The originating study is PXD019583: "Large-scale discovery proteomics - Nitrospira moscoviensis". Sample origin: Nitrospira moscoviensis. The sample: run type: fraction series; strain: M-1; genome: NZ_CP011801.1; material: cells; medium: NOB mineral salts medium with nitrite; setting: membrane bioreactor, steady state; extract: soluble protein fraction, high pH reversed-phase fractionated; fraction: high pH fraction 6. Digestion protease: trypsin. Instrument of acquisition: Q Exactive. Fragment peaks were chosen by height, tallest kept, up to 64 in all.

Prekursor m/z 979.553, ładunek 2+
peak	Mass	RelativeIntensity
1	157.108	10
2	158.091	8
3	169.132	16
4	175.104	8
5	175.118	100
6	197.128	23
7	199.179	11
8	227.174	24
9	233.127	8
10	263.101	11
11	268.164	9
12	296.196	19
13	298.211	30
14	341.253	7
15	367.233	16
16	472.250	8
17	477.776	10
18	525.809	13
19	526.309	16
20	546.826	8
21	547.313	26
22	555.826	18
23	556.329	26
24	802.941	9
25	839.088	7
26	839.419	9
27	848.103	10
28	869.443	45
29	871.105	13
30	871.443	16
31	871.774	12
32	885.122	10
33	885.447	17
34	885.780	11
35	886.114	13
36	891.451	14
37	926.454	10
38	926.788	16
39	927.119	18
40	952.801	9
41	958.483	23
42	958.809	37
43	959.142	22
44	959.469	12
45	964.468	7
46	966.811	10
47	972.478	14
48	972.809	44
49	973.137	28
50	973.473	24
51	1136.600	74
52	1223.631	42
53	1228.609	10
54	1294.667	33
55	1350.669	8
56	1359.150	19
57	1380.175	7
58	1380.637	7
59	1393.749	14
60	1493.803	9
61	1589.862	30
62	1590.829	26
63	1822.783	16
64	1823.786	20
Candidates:
* LLAAPVVASPAVPAASAPAER, 99%
Modified residues: none | Formula: C88H148N24O26 | Monoisotopic mass: 1957.0997 Da | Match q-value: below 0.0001 | Protein's organism: Nitrospira moscoviensis | Residues the ladder does not order: P5-V6, P10-V12, P13-A17, P18-E20
Peak identities: y1 175.118 | y12 1136.600 | y9 869.443 | y13 1223.631 | y14 1294.667 | y17 1589.862 | b3 298.211 | b2 227.174 | int(PVV) 296.196 | int(APVV) 367.233 | y15 1393.749 | a2 199.179 | y1-18 157.108 | int(APV) 268.164 | y1-17 158.091 | y4 472.250